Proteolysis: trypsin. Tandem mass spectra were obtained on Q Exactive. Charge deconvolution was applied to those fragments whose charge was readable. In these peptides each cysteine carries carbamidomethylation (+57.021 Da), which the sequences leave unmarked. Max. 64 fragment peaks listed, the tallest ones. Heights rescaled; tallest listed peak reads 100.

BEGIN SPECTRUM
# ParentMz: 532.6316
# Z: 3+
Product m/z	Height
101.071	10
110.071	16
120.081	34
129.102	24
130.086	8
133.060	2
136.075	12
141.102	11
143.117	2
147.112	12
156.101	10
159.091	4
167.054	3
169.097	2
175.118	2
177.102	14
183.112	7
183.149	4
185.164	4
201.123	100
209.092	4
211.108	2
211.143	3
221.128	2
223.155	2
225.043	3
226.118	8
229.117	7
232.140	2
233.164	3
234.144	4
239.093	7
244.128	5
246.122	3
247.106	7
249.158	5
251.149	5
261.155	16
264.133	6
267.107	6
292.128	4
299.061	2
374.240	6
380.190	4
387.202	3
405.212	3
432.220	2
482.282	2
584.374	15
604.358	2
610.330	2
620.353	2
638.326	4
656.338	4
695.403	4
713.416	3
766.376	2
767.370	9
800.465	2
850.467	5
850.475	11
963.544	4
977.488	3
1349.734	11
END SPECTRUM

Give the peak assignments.
147.112 [y1+]; 261.155 [y2+]; 374.240 [y3+]; 584.374 [y5+]; 713.416 [y6+]; 850.475 [y7+]; 482.282 [y8++]; 620.353 [y10++]; 229.117 [b2+]; 129.102 [y1-H2O+]; 130.086 [y1-NH3+]; 244.128 [y2-NH3+]; 695.403 [y6-H2O+]; 211.108 [b2-H2O+]; 201.123 [a2+]; 183.149 [int PI-CO]; 211.143 [int PI]; 223.155 [int LH-CO]; 251.149 [int LH]; 264.133 [int QY-CO]; 267.107 [int HE]; 292.128 [int QY]; 380.190 [int LHE]; 405.212 [int IQY]; 101.071 [immonium Q]; 110.071 [immonium H]; 136.075 [immonium Y]

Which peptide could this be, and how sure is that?
DIQYLLHEPILNK (99%)

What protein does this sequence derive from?
Pescadillo homolog (NOP7, A0AAV5QK30, Saccharomycopsis crataegensis), residues 68 to 80.

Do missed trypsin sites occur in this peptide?
Zero.